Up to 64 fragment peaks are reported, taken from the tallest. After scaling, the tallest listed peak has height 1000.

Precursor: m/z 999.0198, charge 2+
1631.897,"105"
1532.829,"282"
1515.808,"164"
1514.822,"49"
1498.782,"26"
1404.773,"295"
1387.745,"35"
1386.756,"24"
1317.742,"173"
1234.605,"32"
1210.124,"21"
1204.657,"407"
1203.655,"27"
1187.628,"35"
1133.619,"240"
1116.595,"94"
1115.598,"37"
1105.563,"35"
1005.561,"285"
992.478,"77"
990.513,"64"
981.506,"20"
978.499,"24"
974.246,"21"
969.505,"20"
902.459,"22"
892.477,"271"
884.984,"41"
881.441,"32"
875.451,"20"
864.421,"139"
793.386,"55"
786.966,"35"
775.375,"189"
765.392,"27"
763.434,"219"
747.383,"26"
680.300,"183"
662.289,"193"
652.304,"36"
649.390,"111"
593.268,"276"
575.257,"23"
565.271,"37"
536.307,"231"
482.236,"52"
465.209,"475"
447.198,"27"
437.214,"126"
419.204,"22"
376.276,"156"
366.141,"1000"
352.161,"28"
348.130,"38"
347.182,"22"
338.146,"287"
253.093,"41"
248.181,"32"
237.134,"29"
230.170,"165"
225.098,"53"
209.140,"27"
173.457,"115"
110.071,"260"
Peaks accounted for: y1 376.276 | y2 536.307 | y3 649.390 | y4 763.434 | y5 892.477 | y6 1005.561 | y7 1133.619 | y8 1204.657 | y9 1317.742 | y10 1404.773 | y11 1532.829 | y12 1631.897 | y13^2+ 884.984 | b3 366.141 | b4 465.209 | b5 593.268 | b6 680.300 | b7 793.386 | b8 864.421 | b9 992.478 | b10 1105.563 | b11 1234.605 | y5-17 875.451 | y7-18 1115.598 | y7-17 1116.595 | y8-17 1187.628 | y10-18 1386.756 | y10-17 1387.745 | y11-18 1514.822 | y11-17 1515.808 | b3-18 348.130 | b4-18 447.198 | b5-18 575.257 | b6-18 662.289 | b7-18 775.375 | a3 338.146 | a4 437.214 | a5 565.271 | a6 652.304 | a7 765.392 | prec-17^2+ 990.513 | int. HV-28 209.140 | int. DH-28 225.098 | int. HV 237.134 | int. DH 253.093 | int. DHV 352.161 | imm(H) 110.071 | whole tag 230.170
Shortlist:
  [Acetyl]-ADHVQSLAQLENLC[Carbamidomethyl]K[TMT6plex] (99%)
Modifications: acetylation on the N-terminus, carbamidomethylation on C14 and a TMT 6/10/11-plex tag on K15; Calculated mass: 1996.0251 Da; Matched intensity: 93%; Cleavages seen: 13 of 14; Taxon: Homo sapiens; Order not fixed by the main ion series: A1-D2

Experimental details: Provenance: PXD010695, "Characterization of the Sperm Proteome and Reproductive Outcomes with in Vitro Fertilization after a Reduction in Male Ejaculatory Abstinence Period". Sample origin: Homo sapiens. Sperm proteins digested with trypsin; label-free LC-MS/MS proteomics and analysis of lysine modifications (trimethyl, butyryl, propionyl, malonyl). The sample: material: sperm from semen; clinical group: normal. The enzyme used for digestion was trypsin. Instrument = Orbitrap Fusion; fragmentation = HCD.